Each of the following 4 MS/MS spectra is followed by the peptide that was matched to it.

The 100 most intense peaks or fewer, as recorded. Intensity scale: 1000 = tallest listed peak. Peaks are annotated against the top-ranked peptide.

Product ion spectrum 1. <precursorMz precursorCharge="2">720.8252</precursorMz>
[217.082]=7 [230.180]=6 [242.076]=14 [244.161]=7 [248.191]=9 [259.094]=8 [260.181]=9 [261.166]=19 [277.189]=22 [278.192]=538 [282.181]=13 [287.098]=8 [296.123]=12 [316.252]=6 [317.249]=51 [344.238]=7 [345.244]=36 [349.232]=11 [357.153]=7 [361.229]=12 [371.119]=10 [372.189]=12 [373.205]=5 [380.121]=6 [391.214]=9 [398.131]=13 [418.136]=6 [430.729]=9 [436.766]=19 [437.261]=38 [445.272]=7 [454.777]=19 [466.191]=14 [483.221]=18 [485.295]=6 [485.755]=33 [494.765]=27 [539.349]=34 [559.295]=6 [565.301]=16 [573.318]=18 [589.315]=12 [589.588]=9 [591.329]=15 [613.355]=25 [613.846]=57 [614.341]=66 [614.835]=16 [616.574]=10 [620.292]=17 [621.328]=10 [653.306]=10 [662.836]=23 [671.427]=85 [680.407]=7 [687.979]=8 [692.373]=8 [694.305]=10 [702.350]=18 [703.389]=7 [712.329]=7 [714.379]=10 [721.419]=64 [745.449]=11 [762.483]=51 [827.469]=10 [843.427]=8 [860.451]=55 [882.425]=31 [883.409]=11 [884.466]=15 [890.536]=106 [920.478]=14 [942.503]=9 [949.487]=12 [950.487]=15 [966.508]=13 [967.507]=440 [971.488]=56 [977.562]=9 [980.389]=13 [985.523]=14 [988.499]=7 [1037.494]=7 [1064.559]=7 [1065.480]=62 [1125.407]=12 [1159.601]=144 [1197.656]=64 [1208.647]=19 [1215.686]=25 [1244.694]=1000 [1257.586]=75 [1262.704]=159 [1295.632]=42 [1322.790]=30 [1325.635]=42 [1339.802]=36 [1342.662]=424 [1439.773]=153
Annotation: 278.192 is y2, 621.328 is y4, 692.373 is y5, 860.451 is y7, 430.729 is y7^2, 988.499 is y8, 494.765 is y8^2, 260.181 is y2-H2O, 261.166 is y2-NH3, 361.229 is y3-H3PO4, 373.205 is y6-H2O^2, 762.483 is y7-H3PO4, 843.427 is y7-NH3, 890.536 is y8-H3PO4, 971.488 is y8-NH3, 485.755 is y8-H2O^2, 483.221 is b5-H3PO4, 884.466 is b9-H3PO4, 1065.480 is b10-H3PO4
Matches: {"LS[Phospho]GDQPAAR[Label:13C(6)]T[Phospho]PR[Label:13C(6)]": "90%"}

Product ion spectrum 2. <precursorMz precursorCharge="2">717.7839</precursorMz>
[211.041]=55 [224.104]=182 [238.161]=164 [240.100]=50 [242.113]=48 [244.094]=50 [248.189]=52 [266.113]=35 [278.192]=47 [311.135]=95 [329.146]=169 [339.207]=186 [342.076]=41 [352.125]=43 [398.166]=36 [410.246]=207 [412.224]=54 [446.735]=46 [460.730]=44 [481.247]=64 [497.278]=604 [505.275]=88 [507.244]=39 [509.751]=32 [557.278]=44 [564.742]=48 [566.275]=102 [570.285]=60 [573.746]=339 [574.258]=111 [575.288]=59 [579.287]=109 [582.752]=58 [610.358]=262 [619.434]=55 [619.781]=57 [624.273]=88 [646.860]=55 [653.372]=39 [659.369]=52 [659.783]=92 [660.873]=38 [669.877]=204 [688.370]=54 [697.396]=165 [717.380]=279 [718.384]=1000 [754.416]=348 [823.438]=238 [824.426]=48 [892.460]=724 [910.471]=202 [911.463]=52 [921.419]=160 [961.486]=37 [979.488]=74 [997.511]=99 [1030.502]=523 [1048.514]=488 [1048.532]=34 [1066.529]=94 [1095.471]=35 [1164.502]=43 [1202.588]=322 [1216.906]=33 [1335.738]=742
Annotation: 238.161 is y2, 339.207 is y3, 410.246 is y4, 497.278 is y5, 610.358 is y6, 697.396 is y7, 754.416 is y8, 921.419 is y9, 1095.471 is y11, 823.438 is y9-H3PO4, 412.224 is y9-H3PO4^2, 910.471 is y10-H3PO4, 997.511 is y11-H3PO4, 1164.502 is y12-H3PO4, 582.752 is y12-H3PO4^2, 242.113 is b3-H3PO4, 329.146 is b4-H3PO4
Matches: {"ATS[Phospho]SSS[Phospho]GSLSATGR[Label:13C(6)]": "90%", "AT[Phospho]SSSS[Phospho]GSLSATGR[Label:13C(6)]": "5%"}
The doubt is over which residue is modified.

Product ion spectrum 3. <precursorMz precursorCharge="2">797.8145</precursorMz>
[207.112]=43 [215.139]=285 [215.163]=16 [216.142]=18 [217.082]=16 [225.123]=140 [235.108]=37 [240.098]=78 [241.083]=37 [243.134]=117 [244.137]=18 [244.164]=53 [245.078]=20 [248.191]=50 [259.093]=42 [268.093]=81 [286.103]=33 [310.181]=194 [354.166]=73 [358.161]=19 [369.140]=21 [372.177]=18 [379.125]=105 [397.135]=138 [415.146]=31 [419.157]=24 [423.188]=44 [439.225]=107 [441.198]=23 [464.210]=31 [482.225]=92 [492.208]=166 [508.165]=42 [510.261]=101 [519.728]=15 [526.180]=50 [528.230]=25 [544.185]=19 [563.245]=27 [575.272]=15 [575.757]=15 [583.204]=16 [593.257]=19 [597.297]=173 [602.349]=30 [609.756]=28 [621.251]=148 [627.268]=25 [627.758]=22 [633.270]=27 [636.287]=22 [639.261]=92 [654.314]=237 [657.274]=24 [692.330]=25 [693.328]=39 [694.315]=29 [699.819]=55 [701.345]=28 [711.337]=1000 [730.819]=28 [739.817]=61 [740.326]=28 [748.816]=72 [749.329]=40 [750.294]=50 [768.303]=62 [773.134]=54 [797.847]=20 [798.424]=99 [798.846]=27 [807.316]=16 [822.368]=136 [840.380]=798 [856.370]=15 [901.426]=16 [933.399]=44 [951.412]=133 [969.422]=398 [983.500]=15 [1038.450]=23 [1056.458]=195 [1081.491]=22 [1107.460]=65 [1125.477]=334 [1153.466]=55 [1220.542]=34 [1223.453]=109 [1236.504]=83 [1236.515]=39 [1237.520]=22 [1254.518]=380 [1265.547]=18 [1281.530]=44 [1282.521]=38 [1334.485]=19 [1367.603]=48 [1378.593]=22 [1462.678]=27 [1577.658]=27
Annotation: 310.181 is y2, 439.225 is y3, 510.261 is y4, 597.297 is y5, 654.314 is y6, 711.337 is y7, 840.380 is y8, 969.422 is y9, 1056.458 is y10, 1223.453 is y11, 243.134 is b2, 372.177 is b3, 693.328 is y7-H2O, 694.315 is y7-NH3, 822.368 is y8-H2O, 951.412 is y9-H2O, 1038.450 is y10-H2O, 519.728 is y10-H2O^2, 1125.477 is y11-H3PO4, 563.245 is y11-H3PO4^2, 1254.518 is y12-H3PO4, 1334.485 is y12-H2O, 627.758 is y12-H3PO4^2, 1367.603 is y13-H3PO4, 225.123 is b2-H2O, 354.166 is b3-H2O, 441.198 is b4-H3PO4, 528.230 is b5-H3PO4, 657.274 is b6-H3PO4, 215.139 is a2, 217.082 is internal-SE, 241.083 is internal-EE-H2O, 259.093 is internal-EE, 216.142 is a2 iso1, 244.137 is b2 iso1
Matches: {"ELES[Phospho]SEEGGSAEER[Label:13C(6)]": "90%", "ELESS[Phospho]EEGGSAEER[Label:13C(6)]": "5%"}
The doubt is over which residue is modified.

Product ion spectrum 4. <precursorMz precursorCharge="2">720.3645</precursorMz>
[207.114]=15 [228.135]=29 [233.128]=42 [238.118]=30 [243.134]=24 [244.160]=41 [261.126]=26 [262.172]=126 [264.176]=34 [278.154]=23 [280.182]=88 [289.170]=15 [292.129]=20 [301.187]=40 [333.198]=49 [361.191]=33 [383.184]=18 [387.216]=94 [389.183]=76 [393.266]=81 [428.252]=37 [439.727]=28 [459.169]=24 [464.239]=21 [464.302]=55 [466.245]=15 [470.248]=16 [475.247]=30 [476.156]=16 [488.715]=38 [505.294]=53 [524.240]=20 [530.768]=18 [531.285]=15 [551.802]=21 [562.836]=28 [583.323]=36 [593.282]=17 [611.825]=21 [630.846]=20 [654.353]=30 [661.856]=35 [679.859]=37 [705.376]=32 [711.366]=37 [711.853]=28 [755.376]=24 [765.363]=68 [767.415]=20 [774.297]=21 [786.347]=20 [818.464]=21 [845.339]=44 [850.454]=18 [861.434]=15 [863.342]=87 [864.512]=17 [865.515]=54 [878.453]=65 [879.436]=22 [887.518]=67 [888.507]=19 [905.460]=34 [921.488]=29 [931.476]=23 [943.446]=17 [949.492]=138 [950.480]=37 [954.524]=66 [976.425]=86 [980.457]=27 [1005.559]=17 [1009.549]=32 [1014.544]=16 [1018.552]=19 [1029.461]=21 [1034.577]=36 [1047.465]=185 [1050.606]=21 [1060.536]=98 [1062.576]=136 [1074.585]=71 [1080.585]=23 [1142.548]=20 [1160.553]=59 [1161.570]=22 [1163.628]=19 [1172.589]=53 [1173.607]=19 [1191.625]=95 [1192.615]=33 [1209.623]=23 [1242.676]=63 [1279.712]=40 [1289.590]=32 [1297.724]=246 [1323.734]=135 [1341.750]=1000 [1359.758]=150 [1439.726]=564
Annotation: 280.182 is y2, 393.266 is y3, 464.302 is y4, 1009.549 is y9, 264.176 is b2, 863.342 is b7, 976.425 is b8, 488.715 is b8^2, 1047.465 is b9, 524.240 is b9^2, 1160.553 is b10, 1289.590 is b11, 262.172 is y2-H2O, 333.198 is b3-H3PO4, 464.239 is b4-H3PO4, 593.282 is b5-H3PO4, 774.297 is b6-H2O, 765.363 is b7-H3PO4, 845.339 is b7-H2O, 383.184 is b7-H3PO4^2, 878.453 is b8-H3PO4, 439.727 is b8-H3PO4^2, 949.492 is b9-H3PO4, 1029.461 is b9-H2O, 475.247 is b9-H3PO4^2, 1062.576 is b10-H3PO4, 1142.548 is b10-H2O, 1191.625 is b11-H3PO4, 711.366 is precursor-H2O^2, 711.853 is precursor-NH3^2, 1439.726 is precursor
Matches: {"R[Label:13C(6)]TS[Phospho]METALALEK[Label:2H(4)]": "95%"}

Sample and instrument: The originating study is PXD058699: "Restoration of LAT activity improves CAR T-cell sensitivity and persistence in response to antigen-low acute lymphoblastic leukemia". Organism: Homo sapiens. Enzymatic digestion was performed using trypsin. The mass spectrometer was Q Exactive HF-X. The software merged each recognised isotope cluster into one peak at charge 1.